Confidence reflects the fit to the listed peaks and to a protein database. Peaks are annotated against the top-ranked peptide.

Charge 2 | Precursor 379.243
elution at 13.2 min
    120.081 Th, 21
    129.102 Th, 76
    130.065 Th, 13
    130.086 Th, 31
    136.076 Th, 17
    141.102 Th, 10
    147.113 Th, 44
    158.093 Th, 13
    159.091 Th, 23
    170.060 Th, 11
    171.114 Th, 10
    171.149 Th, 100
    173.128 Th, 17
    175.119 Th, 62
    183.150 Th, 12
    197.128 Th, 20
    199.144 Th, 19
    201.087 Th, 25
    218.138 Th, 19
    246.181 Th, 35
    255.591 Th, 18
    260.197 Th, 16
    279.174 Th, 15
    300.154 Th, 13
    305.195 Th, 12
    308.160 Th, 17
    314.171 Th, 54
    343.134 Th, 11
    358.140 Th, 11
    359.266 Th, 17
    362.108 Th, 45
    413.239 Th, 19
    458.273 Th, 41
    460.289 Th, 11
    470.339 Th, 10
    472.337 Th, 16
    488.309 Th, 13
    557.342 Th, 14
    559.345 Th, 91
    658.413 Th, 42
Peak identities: 129.10 is y1-H2O; 130.09 is y1-NH3; 147.11 is y1; 171.15 is a2; 199.14 is b2; 246.18 is y2; 300.15 is int VAE; 314.17 is int AEL; 359.27 is y3; 413.24 is int VAEL; 488.31 is y4; 559.35 is y5; 658.41 is y6
Top candidate: VVAELVK (near certain)
Mods: none
Share of listed intensity explained: 52%
Cleavages seen: 6 of 6
Observed mass: 756.471 Da
Stretches of unproven order: none

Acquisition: Digest: trypsin. Instrument: Q Exactive HF (fragmentation by HCD).